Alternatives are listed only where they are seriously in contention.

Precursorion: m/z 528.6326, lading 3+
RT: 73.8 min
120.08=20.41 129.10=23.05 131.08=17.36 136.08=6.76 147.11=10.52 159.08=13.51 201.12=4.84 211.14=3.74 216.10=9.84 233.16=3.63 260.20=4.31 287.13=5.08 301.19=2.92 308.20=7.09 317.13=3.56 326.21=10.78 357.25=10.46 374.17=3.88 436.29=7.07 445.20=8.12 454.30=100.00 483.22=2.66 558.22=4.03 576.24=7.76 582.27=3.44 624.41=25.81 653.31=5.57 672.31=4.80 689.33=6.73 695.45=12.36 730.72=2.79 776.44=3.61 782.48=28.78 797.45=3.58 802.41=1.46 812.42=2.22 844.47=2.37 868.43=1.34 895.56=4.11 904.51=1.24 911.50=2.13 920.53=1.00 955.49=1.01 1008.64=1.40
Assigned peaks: [(147.11, "y_1"), (260.20, "y_2"), (357.25, "y_3"), (454.30, "y_4"), (624.41, "y_6"), (695.45, "y_7"), (782.48, "y_8"), (895.56, "y_9"), (1008.64, "y_10"), (159.08, "b_2"), (374.17, "b_4"), (445.20, "b_5"), (576.24, "b_6"), (689.33, "b_7"), (802.41, "b_8"), (129.10, "y_1-H2O"), (436.29, "y_4-H2O"), (672.31, "b_7-NH3"), (131.08, "a_2"), (201.12, "int. IS"), (211.14, "int. LP"), (216.10, "int. TN"), (287.13, "int. TNA"), (308.20, "int. LPP"), (317.13, "int. NAM")]
Possible identities:
#1 ASTNAMLISAGLPPLK [almost certain]
Precursor error: +0.4 ppm; Intensity explained: 80%; Cleavages seen: 12 of 15; Protein match: ATP-dependent RNA helicase DHX15 (Dhx15, O35286); Protein positions: 63-78; Species: Mus musculus; Stretches of unproven order: A1-S2, T3-N4, G11-L12

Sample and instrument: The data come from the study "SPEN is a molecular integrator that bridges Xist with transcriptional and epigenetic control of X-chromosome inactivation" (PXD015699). This sample is of Mus musculus origin. Conditions of this sample: material: nuclear extract; extract: GFP-trap immunoprecipitate. The sample was digested using trypsin. Instrument: Q Exactive HF-X, HCD.